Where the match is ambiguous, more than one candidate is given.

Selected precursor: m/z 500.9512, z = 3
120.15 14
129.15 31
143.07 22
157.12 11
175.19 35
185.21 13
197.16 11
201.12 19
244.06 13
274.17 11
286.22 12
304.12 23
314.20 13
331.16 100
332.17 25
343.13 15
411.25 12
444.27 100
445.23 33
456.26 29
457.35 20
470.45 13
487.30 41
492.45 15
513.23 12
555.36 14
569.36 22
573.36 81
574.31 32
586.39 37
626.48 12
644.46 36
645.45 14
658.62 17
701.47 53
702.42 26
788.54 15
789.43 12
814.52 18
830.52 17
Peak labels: y3 at 331.16; y4 at 444.27; y5 at 573.36; y7 at 701.47; y6 at 644.46; y1 at 175.19; y4 M+1 at 445.23; y5 M+1 at 574.31; b4 at 456.26; y7 M+1 at 702.42; b5 at 569.36; y8 at 788.54; b3 at 343.13; y6 M+1 at 645.45; y5-H2O at 555.36; b2 at 244.06; b6 at 626.48; y2 at 274.17; y1-H2O at 157.12
Ranked matches:
#1 DKVIIGSSGAELGVR (very high, 99%)
Elemental formula: C64H113N19O22
Mass error: +0.7 ppm
Matched intensity: 62%
Bond coverage: 13 of 14
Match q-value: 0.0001

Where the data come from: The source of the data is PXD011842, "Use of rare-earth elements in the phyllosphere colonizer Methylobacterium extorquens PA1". This one is from Methylorubrum extorquens PA1. The sample: strain: PA1; material: bacterial cells; setting: in planta (Arabidopsis thaliana phyllosphere). The digestion used trypsin. Fragmentation by HCD; spectra measured on Orbitrap Fusion. MS2 resolution: low (0.5 m/z tolerance).